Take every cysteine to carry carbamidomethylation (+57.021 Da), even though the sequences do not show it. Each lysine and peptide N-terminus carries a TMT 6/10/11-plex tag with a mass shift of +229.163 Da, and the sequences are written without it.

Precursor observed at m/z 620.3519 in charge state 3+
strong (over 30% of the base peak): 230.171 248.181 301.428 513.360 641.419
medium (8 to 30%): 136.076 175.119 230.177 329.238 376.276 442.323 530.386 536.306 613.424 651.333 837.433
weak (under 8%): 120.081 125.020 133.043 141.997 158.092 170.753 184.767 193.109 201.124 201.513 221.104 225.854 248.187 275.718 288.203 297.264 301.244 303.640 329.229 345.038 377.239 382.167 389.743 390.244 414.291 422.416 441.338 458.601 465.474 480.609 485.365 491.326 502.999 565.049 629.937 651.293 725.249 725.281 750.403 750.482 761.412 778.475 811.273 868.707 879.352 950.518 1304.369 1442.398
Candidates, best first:
1) VIAQHMLSVDCK: probable
Mods: only the fixed ones | Formula: C75[13C]8H141N19[15N]2O22S2 | Calculated mass: 1858.0211 Da | Mass error: +6.9 ppm | Matched intensity: 56% | Bond coverage: 11 of 11 | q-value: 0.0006
Labelled peaks:
  376.276 y1
  536.306 y2
  651.333 y3
  750.403 y4
  837.433 y5
  950.518 y6
  329.238 b1
  442.323 b2
  513.360 b3
  641.419 b4
  778.475 b5
  389.743 b5++
  301.244 a1
  485.365 a3
  613.424 a4
  750.482 a5
  201.124 int. LS
  133.043 imm. C(cam)
  230.171 tag ion

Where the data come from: Sample origin: Mus musculus. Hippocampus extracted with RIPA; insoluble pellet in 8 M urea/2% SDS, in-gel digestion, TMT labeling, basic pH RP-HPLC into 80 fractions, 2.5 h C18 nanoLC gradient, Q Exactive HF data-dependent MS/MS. Sample conditions: run type: fraction series; material: hippocampus; time: 12 months of age; extract: RIPA-insoluble fraction (8 M urea, 2% SDS); tmt mix: wild type and N40K transgenic; fraction: 28. Digestion was done with trypsin. Fragmentation: HCD; instrument: Q Exactive HF.